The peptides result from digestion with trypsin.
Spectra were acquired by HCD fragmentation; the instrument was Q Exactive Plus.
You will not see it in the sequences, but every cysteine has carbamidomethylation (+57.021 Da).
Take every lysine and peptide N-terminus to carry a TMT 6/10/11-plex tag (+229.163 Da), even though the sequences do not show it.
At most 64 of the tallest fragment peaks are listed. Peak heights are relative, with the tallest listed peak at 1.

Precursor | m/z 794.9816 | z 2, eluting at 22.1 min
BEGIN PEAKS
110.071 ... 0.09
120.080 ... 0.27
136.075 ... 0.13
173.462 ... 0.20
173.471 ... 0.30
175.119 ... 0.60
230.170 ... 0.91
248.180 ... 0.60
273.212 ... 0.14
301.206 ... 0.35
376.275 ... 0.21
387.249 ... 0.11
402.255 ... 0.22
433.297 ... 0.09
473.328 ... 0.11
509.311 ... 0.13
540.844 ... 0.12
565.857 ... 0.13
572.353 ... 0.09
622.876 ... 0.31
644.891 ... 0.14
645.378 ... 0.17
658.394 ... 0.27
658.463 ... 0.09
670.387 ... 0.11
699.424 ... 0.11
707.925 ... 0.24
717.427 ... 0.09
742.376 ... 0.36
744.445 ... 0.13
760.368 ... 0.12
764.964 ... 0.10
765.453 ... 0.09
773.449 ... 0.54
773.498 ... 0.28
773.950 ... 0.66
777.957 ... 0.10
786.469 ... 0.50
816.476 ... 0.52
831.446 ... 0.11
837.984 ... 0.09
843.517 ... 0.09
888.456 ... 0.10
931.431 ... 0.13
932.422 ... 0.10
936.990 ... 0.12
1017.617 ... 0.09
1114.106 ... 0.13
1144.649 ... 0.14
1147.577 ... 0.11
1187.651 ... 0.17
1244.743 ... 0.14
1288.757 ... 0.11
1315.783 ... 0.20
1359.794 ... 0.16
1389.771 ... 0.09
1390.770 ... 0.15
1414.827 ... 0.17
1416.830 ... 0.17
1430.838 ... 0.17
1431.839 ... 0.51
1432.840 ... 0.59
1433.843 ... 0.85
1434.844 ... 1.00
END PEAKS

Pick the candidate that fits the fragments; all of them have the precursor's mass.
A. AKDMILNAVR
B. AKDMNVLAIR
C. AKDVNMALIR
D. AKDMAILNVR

A, AKDMILNAVR. Number of matched b and y ions: 17 for A, 9 for B, 9 for C and 11 for D.

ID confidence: 0.99
Ion assignments: {"230.170": "tag ion", "175.119": "y1", "816.476": "y7", "786.469": "p-NH3++", "301.206": "b1", "622.876": "b7++", "773.498": "b3", "658.394": "b8++", "707.925": "b9++", "1315.783": "b8", "1414.827": "b9", "273.212": "a1", "644.891": "y9++", "1244.743": "b7", "565.857": "b6++", "509.311": "b5++", "1288.757": "y9", "699.424": "b9-NH3++", "572.353": "y5", "1017.617": "b5", "658.463": "b2"}